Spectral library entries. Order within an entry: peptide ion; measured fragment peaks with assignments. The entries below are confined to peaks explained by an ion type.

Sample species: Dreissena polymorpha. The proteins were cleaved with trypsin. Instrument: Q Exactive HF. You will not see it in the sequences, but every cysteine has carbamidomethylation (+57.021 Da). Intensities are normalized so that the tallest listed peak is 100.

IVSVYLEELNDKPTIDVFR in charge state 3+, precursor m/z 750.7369
159.113; 18% <int. VS-CO>,
175.119; 60% <y1>,
185.165; 100% <a2>,
187.107; 21% <int. VS>,
200.140; 7% <int. LN-CO>,
213.159; 42% <b2>,
215.138; 18% <int. TI>,
228.134; 9% <int. LN>,
243.133; 9% <int. LE>,
249.159; 26% <int. YL-CO>,
259.092; 8% <int. EE>,
277.152; 10% <int. YL>,
282.181; 25% <b3-H2O>,
300.192; 8% <b3>,
350.169; 20% <int. SVY>,
372.178; 11% <int. LEE>,
421.254; 24% <y3>,
536.282; 8% <y4>,
844.935; 9% <y14++>,
847.468; 80% <y7>,
926.473; 19% <y15++>,
975.564; 33% <y8>,
1019.520; 10% <y17++>,
1187.616; 10% <y10-NH3>,
1204.626; 24% <y10>,
1317.708; 10% <y11>,
1446.746; 9% <y12>,
1575.823; 7% <y13>
Estimated confidence: confident

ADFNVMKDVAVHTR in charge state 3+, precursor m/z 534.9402
120.081; 100% <F immonium>,
159.077; 16% <a2>,
175.119; 25% <y1>,
186.124; 20% <int. NV-CO>,
187.071; 12% <b2>,
187.107; 60% <int. DV-CO>,
207.116; 17% <y3++>,
214.118; 11% <int. NV>,
215.102; 6% <int. DV>,
237.133; 3% <int. VH>,
256.649; 3% <y4++>,
260.142; 4% <int. MK>,
262.118; 29% <int. FN>,
276.167; 14% <y2>,
343.197; 3% <int. KDV>,
361.185; 4% <int. FNV>,
375.169; 3% <int. MKD>,
377.145; 8% <int. DFN>,
396.198; 3% <y3-NH3>,
413.225; 36% <y3>,
448.182; 3% <b4>,
463.263; 9% <y8++>,
476.215; 3% <int. DFNV>,
502.228; 3% <b9-NH3++>,
512.294; 28% <y4>,
528.782; 4% <y9++>,
583.329; 41% <y5>,
635.337; 8% <y11++>,
682.400; 25% <y6>,
766.383; 3% <y13++>,
797.424; 43% <y7>,
921.406; 9% <b8>,
925.521; 26% <y8>,
1056.562; 23% <y9>
Estimated confidence: confident

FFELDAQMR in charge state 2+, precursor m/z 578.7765
84.045; 3% <E-H2O immonium>,
86.097; 23% <L/I immonium>,
102.055; 3% <E immonium>,
120.081; 100% <F immonium>,
175.119; 15% <y1>,
249.123; 6% <int. FE-CO>,
267.150; 50% <a2>,
277.119; 3% <int. FE>,
289.132; 2% <y2-NH3>,
295.144; 14% <b2>,
306.160; 2% <y2>,
424.186; 2% <b3>,
505.256; 26% <y4>,
620.283; 21% <y5>,
733.368; 24% <y6>,
844.393; 6% <y7-H2O>,
862.409; 39% <y7>,
1009.470; 6% <y8>
Estimated confidence: confident

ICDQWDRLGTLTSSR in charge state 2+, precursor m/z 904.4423
133.043; 5% <C(cam) immonium>,
158.092; 6% <y1-NH3>,
171.113; 6% <int. LG>,
175.119; 51% <y1>,
244.092; 7% <int. DQ>,
262.150; 5% <y2>,
274.122; 10% <b2>,
276.064; 6% <int. CD>,
349.182; 7% <y3>,
450.232; 6% <y4>,
495.788; 96% <y9++>,
563.311; 6% <y5>,
701.362; 8% <y12-H2O++>,
701.853; 15% <y12-NH3++>,
710.368; 100% <y12++>,
721.384; 27% <y7>,
767.879; 6% <y13++>,
834.459; 23% <y8>,
895.443; 40% <precursor-H2O++>,
973.546; 8% <y9-NH3>,
1088.566; 19% <y10-NH3>,
1273.677; 7% <y11-H2O>,
1274.638; 10% <y11-NH3>,
1677.771; 7% <y14-NH3>
Estimated confidence: confident

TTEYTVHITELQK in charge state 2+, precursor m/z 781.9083
110.071; 48% <H immonium>,
129.102; 97% <y1-H2O>,
130.086; 90% <y1-NH3>,
136.076; 46% <Y immonium>,
147.113; 61% <y1>,
175.107; 36% <a2>,
185.092; 100% <b2-H2O>,
203.102; 54% <b2>,
231.098; 14% <int. TE>,
242.149; 11% <int. LQ>,
247.107; 11% <int. YT-H2O>,
251.150; 16% <int. HI>,
257.161; 28% <y2-H2O>,
258.145; 38% <y2-NH3>,
265.118; 26% <int. YT>,
275.170; 14% <y2>,
293.113; 8% <int. EY>,
314.134; 64% <b3-H2O>,
332.142; 11% <b3>,
338.182; 8% <int. TVH>,
376.151; 9% <int. TEY-H2O>,
388.256; 29% <y3>,
394.160; 10% <int. TEY>,
434.747; 14% <y7++>,
481.242; 8% <int. HITE>,
618.346; 54% <y5>,
677.308; 8% <b6-H2O>,
722.383; 12% <y12-H2O++>,
731.430; 37% <y6>,
832.383; 16% <b7>,
868.488; 76% <y7>,
945.470; 16% <b8>,
967.547; 29% <y8>,
1157.552; 14% <b10-H2O>,
1175.558; 15% <b10>,
1231.671; 14% <y10>
Estimated confidence: confident